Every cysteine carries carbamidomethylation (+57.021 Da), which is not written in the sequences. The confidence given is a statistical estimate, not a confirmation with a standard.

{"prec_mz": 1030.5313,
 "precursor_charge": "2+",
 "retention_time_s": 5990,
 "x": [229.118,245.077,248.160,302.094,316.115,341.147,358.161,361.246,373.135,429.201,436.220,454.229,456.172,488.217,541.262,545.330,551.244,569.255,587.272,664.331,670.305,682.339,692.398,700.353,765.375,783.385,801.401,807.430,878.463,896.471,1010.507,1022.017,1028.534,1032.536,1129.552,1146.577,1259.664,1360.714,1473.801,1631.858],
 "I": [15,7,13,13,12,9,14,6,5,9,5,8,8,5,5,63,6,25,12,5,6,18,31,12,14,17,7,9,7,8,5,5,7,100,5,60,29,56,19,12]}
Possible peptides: {"LDEAGTLTLNPQDFPSLTK": "99%"}
Modified residues: none
Calculated mass: 2059.0474 Da
Bond coverage: 13 of 18
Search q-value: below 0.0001
Peak annotations:
y9 1032.536
y5 545.330
y10 1146.577
y12 1360.714
y6 692.398
y11 1259.664
b6-H2O 569.255
y13 1473.801
b7-H2O 682.339
b8-H2O 783.385
b2 229.118
b3 358.161
y2 248.160
int. DEA 316.115
y15 1631.858
b7 700.353
b6 587.272
b4 429.201
y7 807.430
int. PQD 341.147
b9-H2O 896.471
b8 801.401
int. DE 245.077
b10 1028.534
y3 361.246
y10-NH3 1129.552
int. DEAG 373.135
b10-H2O 1010.507
int. PQDF 488.217
parent-NH3 2+ 1022.017

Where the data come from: Recorded for this sample: organism: Liquorilactobacillus hordei; strain: TMW 1.1822; material: whole culture cells; treatment: none (single culture); time: 10 hour; medium: water kefir medium. Proteins were proteolysed with trypsin. Instrument: Q Exactive HF; fragmentation: HCD.